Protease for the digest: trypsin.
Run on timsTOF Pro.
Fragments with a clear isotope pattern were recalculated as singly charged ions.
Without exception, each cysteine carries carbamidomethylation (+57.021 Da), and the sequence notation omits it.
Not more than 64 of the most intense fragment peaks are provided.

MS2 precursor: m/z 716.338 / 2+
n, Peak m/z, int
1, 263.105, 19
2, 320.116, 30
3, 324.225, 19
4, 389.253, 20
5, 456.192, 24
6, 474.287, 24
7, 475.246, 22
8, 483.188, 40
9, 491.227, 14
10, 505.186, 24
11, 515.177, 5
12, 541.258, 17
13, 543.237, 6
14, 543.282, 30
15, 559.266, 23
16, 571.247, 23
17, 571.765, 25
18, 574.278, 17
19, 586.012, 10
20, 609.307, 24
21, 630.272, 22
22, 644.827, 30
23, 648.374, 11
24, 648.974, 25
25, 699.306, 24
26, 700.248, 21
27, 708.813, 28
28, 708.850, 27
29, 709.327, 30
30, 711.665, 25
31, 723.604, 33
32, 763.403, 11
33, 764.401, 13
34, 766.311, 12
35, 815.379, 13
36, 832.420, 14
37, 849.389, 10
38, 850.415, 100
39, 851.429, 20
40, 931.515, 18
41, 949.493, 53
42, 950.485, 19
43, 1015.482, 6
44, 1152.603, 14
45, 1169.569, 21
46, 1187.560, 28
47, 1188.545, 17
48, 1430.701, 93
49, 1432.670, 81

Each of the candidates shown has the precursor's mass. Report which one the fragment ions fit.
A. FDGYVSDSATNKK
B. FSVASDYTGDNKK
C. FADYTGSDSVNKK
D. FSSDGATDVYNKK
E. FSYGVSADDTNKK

Answer: A

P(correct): 0.99
Fragment annotation: 850.415 y8; 949.493 y9; 483.188 b4; 475.246 y9++; 1169.569 y11; 389.253 y3; 263.105 b2; 832.420 y8-H2O; 766.311 b7-H2O; 763.403 y7; 648.374 y6